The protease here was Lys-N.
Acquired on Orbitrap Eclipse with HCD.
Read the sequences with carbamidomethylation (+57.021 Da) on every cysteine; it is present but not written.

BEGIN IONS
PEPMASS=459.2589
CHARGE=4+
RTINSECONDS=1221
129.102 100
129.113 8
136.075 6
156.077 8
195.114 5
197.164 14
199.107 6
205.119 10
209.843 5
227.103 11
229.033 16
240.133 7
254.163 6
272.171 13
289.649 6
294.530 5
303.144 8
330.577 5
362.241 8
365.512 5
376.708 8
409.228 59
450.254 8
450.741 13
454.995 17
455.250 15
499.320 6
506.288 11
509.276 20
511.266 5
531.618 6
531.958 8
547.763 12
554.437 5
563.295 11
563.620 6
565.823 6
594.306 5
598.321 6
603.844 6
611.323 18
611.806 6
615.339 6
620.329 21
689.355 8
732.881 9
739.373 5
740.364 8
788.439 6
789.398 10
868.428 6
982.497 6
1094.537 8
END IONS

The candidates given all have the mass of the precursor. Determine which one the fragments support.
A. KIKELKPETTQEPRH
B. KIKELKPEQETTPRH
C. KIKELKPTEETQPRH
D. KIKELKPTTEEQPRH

B: KIKELKPEQETTPRH. Compare the matched b and y ions: 11 for A, 13 for B, 10 for C and 10 for D.

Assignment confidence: very high, 99%
Fragment ions: [(156.077, "y1+ +H"), (409.228, "y3+ +PR"), (205.119, "y3++"), (611.323, "y5+ +TT"), (740.364, "y6+ +E"), (868.428, "y7+ +Q"), (1094.537, "y9+ +PE"), (547.763, "y9++"), (365.512, "y9+++"), (611.806, "y10++ +K"), (732.881, "y12++ +EL"), (531.618, "y13+++ +K"), (499.320, "b4+"), (594.306, "y5-NH3+"), (362.241, "b6-NH3++"), (603.844, "b10-NH3++"), (454.995, "p-NH3++++"), (129.113, "immonium R"), (455.250, "p-NH3++++ iso1")]